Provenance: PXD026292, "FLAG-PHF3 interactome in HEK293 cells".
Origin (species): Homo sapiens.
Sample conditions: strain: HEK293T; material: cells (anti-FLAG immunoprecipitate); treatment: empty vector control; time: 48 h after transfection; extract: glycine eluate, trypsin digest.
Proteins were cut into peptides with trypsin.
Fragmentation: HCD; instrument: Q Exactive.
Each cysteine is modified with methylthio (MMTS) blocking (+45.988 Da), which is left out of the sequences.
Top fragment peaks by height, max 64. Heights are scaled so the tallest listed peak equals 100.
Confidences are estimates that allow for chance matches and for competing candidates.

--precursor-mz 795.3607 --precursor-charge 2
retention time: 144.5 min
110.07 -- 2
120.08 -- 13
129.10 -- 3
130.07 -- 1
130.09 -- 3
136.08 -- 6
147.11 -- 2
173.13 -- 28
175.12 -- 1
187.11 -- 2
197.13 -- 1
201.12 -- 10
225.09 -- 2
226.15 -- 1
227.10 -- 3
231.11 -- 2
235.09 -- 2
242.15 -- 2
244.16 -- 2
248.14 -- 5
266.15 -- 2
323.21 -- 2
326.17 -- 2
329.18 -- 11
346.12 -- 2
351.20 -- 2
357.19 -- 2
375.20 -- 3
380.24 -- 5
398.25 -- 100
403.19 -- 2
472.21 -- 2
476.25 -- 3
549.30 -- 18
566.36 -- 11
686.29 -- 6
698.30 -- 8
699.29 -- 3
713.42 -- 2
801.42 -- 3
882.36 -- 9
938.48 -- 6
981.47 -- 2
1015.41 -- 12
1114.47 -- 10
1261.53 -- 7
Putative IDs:
#1 SIQFVDW[Oxidation]CPTGFK, 0.75
#2 something else, 0.25
Measured neutral mass: 1588.707 Da
What each peak is: 173.13 -> a2, 549.30 -> y5, 120.08 -> imm(F), 1015.41 -> y8, 329.18 -> b3, 201.12 -> b2, 1114.47 -> y9, 882.36 -> y7-18, 698.30 -> y6, 1261.53 -> y10, 686.29 -> y11-18(2+), 476.25 -> b4, 129.10 -> y1-18, 130.09 -> y1-17, 375.20 -> int QFV, 147.11 -> y1, 403.19 -> int PTGF, 351.20 -> y3, 242.15 -> int IQ